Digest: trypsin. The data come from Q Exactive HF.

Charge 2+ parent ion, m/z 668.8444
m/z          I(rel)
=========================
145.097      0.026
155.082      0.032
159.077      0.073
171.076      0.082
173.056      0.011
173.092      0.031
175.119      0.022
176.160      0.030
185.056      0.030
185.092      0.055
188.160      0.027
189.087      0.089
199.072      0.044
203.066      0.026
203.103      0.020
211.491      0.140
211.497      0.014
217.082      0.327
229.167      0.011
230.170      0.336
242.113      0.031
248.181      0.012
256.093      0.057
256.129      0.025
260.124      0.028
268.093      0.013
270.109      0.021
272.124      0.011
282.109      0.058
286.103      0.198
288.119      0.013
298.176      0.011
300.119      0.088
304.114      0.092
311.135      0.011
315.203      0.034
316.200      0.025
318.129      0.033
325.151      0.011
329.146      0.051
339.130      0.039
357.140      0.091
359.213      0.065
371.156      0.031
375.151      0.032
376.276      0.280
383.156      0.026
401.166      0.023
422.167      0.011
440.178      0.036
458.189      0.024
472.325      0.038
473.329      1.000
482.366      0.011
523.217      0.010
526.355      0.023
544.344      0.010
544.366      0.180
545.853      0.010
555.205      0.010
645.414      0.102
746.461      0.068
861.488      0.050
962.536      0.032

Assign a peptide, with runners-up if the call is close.
TDSATDTTAPK[+229.1629]
Est. probability: 99%

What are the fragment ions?
473.329 y2; 230.170 cleaved tag; 217.082 b2; 376.276 y1; 286.103 b3-H2O; 544.366 y3; 645.414 y4; 304.114 b3; 357.140 b4-H2O; 189.087 a2; 300.119 TDT-H2O internal; 159.077 SA internal; 746.461 y5; 185.092 TT-H2O internal; 861.488 y6; 199.072 b2-H2O; 318.129 TDT internal; 155.082 AT-H2O internal; 375.151 b4; 962.536 y7; 242.113 SAT-H2O internal; 173.092 AT internal; 185.056 DS-H2O internal; 260.124 SAT internal; 145.097 AT-CO internal; 203.066 DS internal; 458.189 b5-H2O; 526.355 y3-H2O; 270.109 ATD-H2O internal; 203.103 TT internal; 288.119 ATD internal

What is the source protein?
Fatty acid synthase (Fasn, P19096), residues 2188 to 2198.

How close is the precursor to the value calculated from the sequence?
The calculated m/z is 668.8433, so the error is +1.6 ppm.

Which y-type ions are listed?
y1, y2, y3, y4, y5, y6 and y7.

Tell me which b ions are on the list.
b2, b3 and b4.